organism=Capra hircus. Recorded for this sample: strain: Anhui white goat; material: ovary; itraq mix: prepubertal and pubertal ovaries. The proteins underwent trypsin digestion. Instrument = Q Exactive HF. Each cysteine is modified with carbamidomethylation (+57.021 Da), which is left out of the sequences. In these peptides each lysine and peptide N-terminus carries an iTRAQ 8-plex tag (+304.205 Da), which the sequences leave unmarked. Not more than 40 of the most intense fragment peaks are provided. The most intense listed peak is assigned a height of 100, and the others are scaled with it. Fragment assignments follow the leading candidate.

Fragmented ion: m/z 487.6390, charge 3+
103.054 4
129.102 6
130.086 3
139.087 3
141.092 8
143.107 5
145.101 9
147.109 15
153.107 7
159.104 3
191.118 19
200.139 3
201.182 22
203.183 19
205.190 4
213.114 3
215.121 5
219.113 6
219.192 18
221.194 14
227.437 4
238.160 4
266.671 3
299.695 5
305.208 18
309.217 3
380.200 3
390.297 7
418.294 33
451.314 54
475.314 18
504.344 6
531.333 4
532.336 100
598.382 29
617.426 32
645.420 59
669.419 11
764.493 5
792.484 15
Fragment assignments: y1 +K (451.314) | y2 +F (598.382) | y2++ (299.695) | y3 +A (669.419) | b1 +I (418.294) | b2 +G (475.314) | b3 +G (532.336) | b4 +I (645.420) | b5 +F (792.484) | a1 (390.297) | a3 (504.344) | a4 (617.426) | a5 (764.493) | internal FA-CO (191.118) | internal FA (219.113) | tag ion (305.208)
Suggested sequence: IGGIFAFK
Confidence: 99%
Modified residues: only the fixed ones
Theoretical neutral mass: 1459.9012 Da
Precursor mass error: -4.2 ppm
Explained intensity: 71%
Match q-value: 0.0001